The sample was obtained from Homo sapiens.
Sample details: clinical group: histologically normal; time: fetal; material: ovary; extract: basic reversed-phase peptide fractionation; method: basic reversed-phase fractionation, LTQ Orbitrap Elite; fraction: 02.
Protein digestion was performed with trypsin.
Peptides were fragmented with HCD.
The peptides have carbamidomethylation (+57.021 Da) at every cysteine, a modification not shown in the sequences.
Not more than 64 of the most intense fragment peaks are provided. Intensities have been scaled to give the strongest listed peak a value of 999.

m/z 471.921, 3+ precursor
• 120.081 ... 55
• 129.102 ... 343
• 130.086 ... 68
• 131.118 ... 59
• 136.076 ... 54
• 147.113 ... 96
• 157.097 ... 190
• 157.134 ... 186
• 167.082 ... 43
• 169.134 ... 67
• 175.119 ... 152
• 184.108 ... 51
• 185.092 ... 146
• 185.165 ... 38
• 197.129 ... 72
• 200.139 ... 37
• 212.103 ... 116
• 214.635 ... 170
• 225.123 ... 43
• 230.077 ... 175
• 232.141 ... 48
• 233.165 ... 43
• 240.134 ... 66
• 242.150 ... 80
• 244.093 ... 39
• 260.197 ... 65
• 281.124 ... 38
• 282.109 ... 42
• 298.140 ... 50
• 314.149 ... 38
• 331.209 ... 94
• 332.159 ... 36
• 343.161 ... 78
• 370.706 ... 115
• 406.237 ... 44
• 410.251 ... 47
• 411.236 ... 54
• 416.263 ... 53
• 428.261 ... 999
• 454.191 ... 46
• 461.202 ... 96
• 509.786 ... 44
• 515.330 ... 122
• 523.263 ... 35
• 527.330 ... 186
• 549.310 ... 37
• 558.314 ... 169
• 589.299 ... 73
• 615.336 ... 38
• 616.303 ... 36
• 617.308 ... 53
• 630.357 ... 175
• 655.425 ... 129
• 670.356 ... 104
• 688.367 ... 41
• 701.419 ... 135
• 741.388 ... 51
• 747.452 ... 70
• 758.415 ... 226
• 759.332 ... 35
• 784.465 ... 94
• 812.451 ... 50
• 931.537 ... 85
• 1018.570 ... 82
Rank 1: SPNPSFEKVPVGR (high)
PTMs: none
Intensity explained: 56%
Backbone bonds with an ion: 11 of 12
From protein: ATP-dependent RNA helicase DHX29 (DHX29, Q7Z478)
Location: 394-406
Organism: Homo sapiens
Order taken from the database: S1-P2
Fragment matches:
- imm(F), 120.081
- a(2), 157.097
- b(2)-H2O, 167.082
- int VP-CO, 169.134
- y(1), 175.119
- int PN-CO, 184.108
- b(2), 185.092
- int VP, 197.129
- int PN, 212.103
- y(4)++, 214.635
- y(2), 232.141
- b(3)-H2O, 281.124
- b(3)-NH3, 282.109
- int PSF-H2O, 314.149
- y(3), 331.209
- int PSF, 332.159
- y(4)-H2O, 410.251
- y(4)-NH3, 411.236
- y(4), 428.261
- int PSFE, 461.202
- y(9)++, 509.786
- y(5), 527.330
- y(10)-H2O++, 549.310
- y(10)++, 558.314
- int PSFEK, 589.299
- y(11)++, 615.336
- y(6), 655.425
- int PSFEKV, 688.367
- b(7), 759.332
- y(7), 784.465
- y(8), 931.537
- y(9), 1018.570